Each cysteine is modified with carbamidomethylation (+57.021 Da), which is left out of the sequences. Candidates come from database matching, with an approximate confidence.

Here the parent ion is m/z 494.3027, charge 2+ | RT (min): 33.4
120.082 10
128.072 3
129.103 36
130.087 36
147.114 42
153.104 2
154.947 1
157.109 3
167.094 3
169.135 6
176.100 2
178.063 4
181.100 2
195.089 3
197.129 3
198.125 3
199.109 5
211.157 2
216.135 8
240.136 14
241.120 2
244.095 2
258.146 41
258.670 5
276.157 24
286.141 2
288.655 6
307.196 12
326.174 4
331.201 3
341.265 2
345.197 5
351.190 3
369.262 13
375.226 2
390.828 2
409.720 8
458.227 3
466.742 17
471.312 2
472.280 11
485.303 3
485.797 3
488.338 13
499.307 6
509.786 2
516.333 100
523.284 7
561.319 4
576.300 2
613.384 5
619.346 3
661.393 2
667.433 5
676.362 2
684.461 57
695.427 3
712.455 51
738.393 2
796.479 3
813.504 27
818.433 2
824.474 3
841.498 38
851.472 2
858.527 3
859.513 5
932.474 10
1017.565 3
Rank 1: RVLFPVEK
Confidence in the match: secure
Precursor error: -0.5 ppm
Share of listed intensity explained: 78%
Bond coverage: 5 of 7
From protein: Ubiquitin carboxyl-terminal hydrolase (LOC113501537, A0A7E5WEC8)
Position in protein: 105-112
Organism: Trichoplusia ni
Residues whose order the peaks leave open: R1-L3
Peak identities: 120.082 (Imm-F); 129.103 (y1-H2O); 130.087 (y1-NH3); 147.114 (y1); 169.135 (int. PV-CO); 197.129 (int. PV); 258.146 (y2-H2O); 258.670 (b4++); 276.157 (y2); 307.196 (b5++); 326.174 (int. PVE); 341.265 (a3); 369.262 (b3); 375.226 (y3); 472.280 (y4); 485.303 (precursor-H2O++); 485.797 (precursor-NH3++); 488.338 (a4); 499.307 (b4-NH3); 516.333 (b4); 613.384 (b5); 619.346 (y5); 684.461 (a6); 695.427 (b6-NH3); 712.455 (b6); 813.504 (a7); 824.474 (b7-NH3); 841.498 (b7)

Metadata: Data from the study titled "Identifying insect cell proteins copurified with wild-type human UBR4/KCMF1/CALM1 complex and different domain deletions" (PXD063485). The sample was prepared from Trichoplusia ni. Conditions of this sample: strain: High Five cells; material: purified recombinant human UBR4/KCMF1/CALM1 complex with copurified insect proteins; extract: HisTrap affinity and size-exclusion purification. The proteins were cleaved with trypsin. Setup: Orbitrap Exploris 480, HCD.